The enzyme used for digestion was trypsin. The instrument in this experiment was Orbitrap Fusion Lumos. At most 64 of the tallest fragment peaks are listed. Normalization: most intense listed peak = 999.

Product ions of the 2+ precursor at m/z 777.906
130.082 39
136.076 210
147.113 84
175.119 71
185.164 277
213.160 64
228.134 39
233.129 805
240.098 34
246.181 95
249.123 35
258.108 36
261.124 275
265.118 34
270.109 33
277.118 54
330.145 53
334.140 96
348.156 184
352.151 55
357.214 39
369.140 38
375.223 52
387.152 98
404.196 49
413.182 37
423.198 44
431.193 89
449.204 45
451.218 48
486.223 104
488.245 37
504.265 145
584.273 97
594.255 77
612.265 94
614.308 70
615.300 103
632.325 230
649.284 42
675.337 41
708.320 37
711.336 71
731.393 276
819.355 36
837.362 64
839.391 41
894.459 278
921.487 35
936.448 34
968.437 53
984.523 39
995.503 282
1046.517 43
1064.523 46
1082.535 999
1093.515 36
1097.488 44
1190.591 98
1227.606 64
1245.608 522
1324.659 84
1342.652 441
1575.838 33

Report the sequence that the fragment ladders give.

The neutral mass of the precursor (m/z 777.906, 2+) is 1553.797 Da.

y series read C-terminus first; origin at water plus a proton (19.018):
y1 147.113: +128.095 = K
y2 246.181: +99.068 = V
y3 375.223: +129.042 = E
y4 504.265: +129.042 = E
y5 632.325: +128.060 = Q
y6 731.393: +99.068 = V
y7 894.459: +163.066 = Y
y8 995.503: +101.044 = T
y9 1082.535: +87.032 = S
y10 1245.608: +163.073 = Y
y11 1342.652: +97.044 = P
Taking the last y ion from MH+ leaves 212.15 = tentatively L/I + V, order unknown

Together the steps give [212.15]PYSTYVQEEVK, with each open stretch written as its mass.

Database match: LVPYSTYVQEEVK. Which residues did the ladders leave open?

LV accounts for the 212.15 gap (calc. 212.152).
Its calculated mass is 1553.798 Da, and the precursor gives 1553.797.

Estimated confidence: secure, 99%
Peaks accounted for: 136.076 = Imm-Y | 147.113 = y1 | 185.164 = a2 | 213.160 = b2 | 228.134 = internal VQ | 233.129 = internal PY-CO | 240.098 = internal QE-H2O | 246.181 = y2 | 258.108 = internal QE | 261.124 = internal PY | 265.118 = internal TY | 330.145 = internal PYS-H2O | 334.140 = internal YST-H2O | 348.156 = internal PYS | 352.151 = internal YST | 357.214 = y3-H2O | 369.140 = internal QEE-H2O | 375.223 = y3 | 387.152 = internal QEE | 449.204 = internal PYST | 451.218 = internal STYV | 486.223 = internal VQEE | 504.265 = y4 | 612.265 = internal PYSTY | 614.308 = y5-H2O | 615.300 = y5-NH3 | 632.325 = y5 | 711.336 = internal PYSTYV | 731.393 = y6 | 894.459 = y7 | 995.503 = y8 | 1064.523 = y9-H2O | 1082.535 = y9 | 1245.608 = y10 | 1342.652 = y11